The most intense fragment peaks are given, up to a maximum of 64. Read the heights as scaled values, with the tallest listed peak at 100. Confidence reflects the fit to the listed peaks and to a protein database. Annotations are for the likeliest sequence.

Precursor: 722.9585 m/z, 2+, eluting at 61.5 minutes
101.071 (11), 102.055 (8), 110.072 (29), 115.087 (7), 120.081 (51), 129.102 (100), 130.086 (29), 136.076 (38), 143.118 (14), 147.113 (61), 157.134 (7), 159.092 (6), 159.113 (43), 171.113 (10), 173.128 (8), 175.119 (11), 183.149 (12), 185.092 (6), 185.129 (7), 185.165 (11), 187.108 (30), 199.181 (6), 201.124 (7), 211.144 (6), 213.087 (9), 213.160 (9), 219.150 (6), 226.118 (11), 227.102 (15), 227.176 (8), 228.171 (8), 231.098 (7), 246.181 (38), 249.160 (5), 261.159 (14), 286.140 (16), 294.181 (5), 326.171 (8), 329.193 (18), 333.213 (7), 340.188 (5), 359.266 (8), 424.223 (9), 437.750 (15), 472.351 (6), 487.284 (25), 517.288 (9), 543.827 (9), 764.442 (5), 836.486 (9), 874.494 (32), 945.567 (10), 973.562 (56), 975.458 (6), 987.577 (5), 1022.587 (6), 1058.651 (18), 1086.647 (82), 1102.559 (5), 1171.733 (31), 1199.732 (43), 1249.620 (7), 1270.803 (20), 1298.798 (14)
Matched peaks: 120.08 imm F, 129.10 y1-H2O, 130.09 y1-NH3, 147.11 y1, 185.17 internal-LV-CO, 199.18 internal-LI-CO, 213.16 internal-LV, 219.15 a2, 227.18 internal-LI, 228.17 y2-H2O, 246.18 y2, 261.16 internal-FL, 359.27 y3, 437.75 b7^2, 472.35 y4, 487.28 b8^2, 517.29 b4, 543.83 b9^2, 874.49 b7, 945.57 a8, 973.56 b8, 1058.65 a9, 1086.65 b9, 1171.73 a10, 1199.73 b10, 1270.80 a11, 1298.80 b11
Proposed sequence: VFNRPFLVLIVK, probability 0.99
Elemental formula: C72H117N17O14 | Monoisotopic mass: 1443.8966 Da | Explained intensity: 63% | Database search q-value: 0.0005 | Neutral mass: 1443.902 Da | Termini: one end was not made by the enzyme

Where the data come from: Enzyme: trypsin. Data were collected on Q Exactive HF-X.